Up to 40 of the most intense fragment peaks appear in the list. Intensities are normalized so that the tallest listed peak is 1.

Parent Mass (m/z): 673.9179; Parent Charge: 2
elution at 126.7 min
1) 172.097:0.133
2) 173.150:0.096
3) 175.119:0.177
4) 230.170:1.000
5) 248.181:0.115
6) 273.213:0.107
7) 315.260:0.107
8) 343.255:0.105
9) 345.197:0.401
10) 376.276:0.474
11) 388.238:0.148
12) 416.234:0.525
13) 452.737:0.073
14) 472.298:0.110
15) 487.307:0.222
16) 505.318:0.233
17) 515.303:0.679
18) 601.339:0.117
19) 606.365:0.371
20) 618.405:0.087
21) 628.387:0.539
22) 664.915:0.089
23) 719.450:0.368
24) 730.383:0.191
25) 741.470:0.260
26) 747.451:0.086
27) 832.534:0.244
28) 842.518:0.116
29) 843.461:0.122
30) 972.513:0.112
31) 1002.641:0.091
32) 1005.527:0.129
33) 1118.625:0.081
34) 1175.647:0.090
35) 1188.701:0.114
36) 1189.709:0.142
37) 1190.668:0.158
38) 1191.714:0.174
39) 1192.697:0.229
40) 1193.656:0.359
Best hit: [TMT6plex]-DAVILTEK[TMT6plex] (very strong)
PTMs: a TMT 6/10/11-plex tag on the N-terminus and a TMT 6/10/11-plex tag on K8
Formula: C55[13C]8H109N11[15N]2O18
Explained intensity: 64%
Bonds covered: 7 of 7
Source protein: Major vault protein (MVP, Q14764)
Residues: 217-224
Precursor neutral mass: 1345.821 Da
Stretches of unproven order: none
Labelled peaks:
1) 172.097:0.133 ?
2) 173.150:0.096 ?
3) 175.119:0.177 ?
4) 230.170:1.000 whole tag
5) 248.181:0.115 ?
6) 273.213:0.107 ?
7) 315.260:0.107 ?
8) 343.255:0.105 ?
9) 345.197:0.401 b1
10) 376.276:0.474 y1
11) 388.238:0.148 a2
12) 416.234:0.525 b2
13) 452.737:0.073 ?
14) 472.298:0.110 ?
15) 487.307:0.222 a3
16) 505.318:0.233 y2
17) 515.303:0.679 b3
18) 601.339:0.117 ?
19) 606.365:0.371 y3
20) 618.405:0.087 ?
21) 628.387:0.539 b4
22) 664.915:0.089 p-H2O^2
23) 719.450:0.368 y4
24) 730.383:0.191 ?
25) 741.470:0.260 b5
26) 747.451:0.086 ?
27) 832.534:0.244 y5
28) 842.518:0.116 b6
29) 843.461:0.122 ?
30) 972.513:0.112 ?
31) 1002.641:0.091 y7
32) 1005.527:0.129 ?
33) 1118.625:0.081 ?
34) 1175.647:0.090 ?
35) 1188.701:0.114 ?
36) 1189.709:0.142 ?
37) 1190.668:0.158 ?
38) 1191.714:0.174 ?
39) 1192.697:0.229 ?
40) 1193.656:0.359 ?

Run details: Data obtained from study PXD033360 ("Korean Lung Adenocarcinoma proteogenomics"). Sample species: Homo sapiens. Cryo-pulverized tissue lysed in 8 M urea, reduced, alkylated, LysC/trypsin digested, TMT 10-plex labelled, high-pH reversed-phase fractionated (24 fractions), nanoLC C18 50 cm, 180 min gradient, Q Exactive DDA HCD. Peptides were produced with trypsin as the protease. Acquisition details: instrument Q Exactive, fragmentation HCD.